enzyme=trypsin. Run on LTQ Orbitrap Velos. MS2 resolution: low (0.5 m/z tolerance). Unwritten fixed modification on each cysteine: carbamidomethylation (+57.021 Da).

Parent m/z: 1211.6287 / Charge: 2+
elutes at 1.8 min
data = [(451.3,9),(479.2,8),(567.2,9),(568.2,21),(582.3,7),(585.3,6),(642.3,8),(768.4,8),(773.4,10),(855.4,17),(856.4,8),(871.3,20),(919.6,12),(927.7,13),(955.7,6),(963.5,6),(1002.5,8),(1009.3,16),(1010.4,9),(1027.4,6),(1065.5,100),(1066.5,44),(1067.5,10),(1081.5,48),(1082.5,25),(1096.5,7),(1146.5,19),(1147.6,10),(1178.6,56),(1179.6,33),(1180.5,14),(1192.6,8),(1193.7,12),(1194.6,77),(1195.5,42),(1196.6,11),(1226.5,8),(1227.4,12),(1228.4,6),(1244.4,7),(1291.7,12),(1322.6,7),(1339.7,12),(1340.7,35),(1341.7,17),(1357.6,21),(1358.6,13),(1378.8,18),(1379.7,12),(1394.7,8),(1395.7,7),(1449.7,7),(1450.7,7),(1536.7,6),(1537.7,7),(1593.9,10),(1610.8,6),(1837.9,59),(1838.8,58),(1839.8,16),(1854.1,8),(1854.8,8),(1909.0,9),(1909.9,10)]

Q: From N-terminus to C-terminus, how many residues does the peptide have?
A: 23 residues long.

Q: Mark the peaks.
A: 451.3 [y3 +YIR], 582.3 [y4 +M], 768.4 [y5 +W], 855.4 [y6 +S], 1065.5 [y8 +PI], 1178.6 [y9 +L], 1291.7 [y10 +I], 1378.8 [y11 +S], 1449.7 [y12 +A], 1536.7 [y13 +S], 1593.9 [y14 +G], 1837.9 [y16 +PF], 919.6 [y16 2+], 1909.0 [y17 +A], 585.3 [b7], 1357.6 [b15], 567.2 [b7-H2O], 568.2 [b7-NH3], 1027.4 [b12-NH3], 1226.5 [b14-H2O], 1339.7 [b15-H2O], 1340.7 [b15-NH3], 856.4 [y6 M+1], 1066.5 [y8 M+1], 1179.6 [y9 M+1], 1341.7 [b15-NH3 M+1], 1358.6 [b15 M+1], 1379.7 [y11 M+1], 1450.7 [y12 M+1], 1537.7 [y13 M+1], 1838.8 [y16 M+1], 1909.9 [y17 M+1]

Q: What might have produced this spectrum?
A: {"QGAVSAAPFGSASILPISWMYIR": 0.99}

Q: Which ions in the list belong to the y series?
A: y3, y4, y5, y6, y8, y9, y10, y11, y12, y13, y14, y16 and y17.

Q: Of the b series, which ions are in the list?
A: b7 and b15.

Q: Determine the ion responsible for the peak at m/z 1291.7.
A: Identity of m/z 1291.7: y10 - the last 10 residues (ILPISWMYIR), charge 1+.

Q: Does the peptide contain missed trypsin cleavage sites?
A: No missed cleavages.